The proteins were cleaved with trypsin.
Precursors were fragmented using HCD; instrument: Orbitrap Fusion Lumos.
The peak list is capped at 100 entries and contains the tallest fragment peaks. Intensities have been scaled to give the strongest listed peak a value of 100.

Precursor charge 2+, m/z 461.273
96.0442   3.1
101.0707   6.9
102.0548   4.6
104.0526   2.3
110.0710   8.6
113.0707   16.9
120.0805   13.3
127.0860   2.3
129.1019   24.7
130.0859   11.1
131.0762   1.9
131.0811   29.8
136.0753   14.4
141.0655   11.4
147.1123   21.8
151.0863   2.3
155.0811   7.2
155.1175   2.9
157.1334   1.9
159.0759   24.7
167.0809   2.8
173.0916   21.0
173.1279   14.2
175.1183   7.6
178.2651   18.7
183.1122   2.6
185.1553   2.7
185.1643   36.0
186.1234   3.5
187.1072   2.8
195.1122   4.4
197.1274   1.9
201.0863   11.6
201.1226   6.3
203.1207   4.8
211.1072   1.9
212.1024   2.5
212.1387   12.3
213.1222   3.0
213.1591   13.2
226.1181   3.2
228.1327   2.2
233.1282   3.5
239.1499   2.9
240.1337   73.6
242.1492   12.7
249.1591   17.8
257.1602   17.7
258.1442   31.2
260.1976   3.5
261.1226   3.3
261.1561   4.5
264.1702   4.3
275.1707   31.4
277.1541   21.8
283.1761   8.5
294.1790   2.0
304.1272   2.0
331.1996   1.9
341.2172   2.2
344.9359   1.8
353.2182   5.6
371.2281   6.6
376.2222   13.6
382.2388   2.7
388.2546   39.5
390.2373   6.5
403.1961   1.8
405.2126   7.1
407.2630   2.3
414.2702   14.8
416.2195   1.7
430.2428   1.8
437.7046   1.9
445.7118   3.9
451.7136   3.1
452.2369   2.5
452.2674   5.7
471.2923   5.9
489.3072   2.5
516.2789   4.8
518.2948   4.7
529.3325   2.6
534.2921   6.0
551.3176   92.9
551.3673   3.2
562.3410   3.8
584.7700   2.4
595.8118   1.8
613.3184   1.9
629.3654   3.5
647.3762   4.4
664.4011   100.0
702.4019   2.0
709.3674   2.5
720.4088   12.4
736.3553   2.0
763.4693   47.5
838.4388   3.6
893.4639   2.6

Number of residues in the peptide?
8 residues in total.

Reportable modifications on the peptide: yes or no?
None.

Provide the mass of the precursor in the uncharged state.
It comes to 920.531 Da, via (m/z − 1.00728) × 2.

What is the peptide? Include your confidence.
GTVLYLQK
Estimated probability: 0.99

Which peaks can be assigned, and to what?
y5 664.4011 | y4 551.3176 | b3-H2O 240.1337 | y6 763.4693 | y3 388.2546 | int. VL-CO 185.1643 | y2 275.1707 | b3 258.1442 | a2 131.0811 | b2 159.0759 | y1-H2O 129.1019 | y1 147.1123 | int. LY 277.1541 | int. LY-CO 249.1591 | y2-H2O 257.1602 | imm(Y) 136.0753 | int. TV-CO 173.1279 | int. VLY 376.2222 | int. VL 213.1591 | int. LQ 242.1492 | b2-H2O 141.0655 | y1-NH3 130.0859 | int. YLQ 405.2126 | imm(Q) 101.0707 | b4 371.2281 | int. LYL 390.2373 | int. TV 201.1226 | b5 534.2921 | prec-H2O 2+ 452.2674 | b4-H2O 353.2182 | b5-H2O 516.2789 | int. LYLQ 518.2948 | b6 647.3762 | b6-H2O 629.3654 | y6 2+ 382.2388 | int. TV-H2O 183.1122 | int. VLYL 489.3072

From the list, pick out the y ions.
y1, y2, y3, y4, y5 and y6.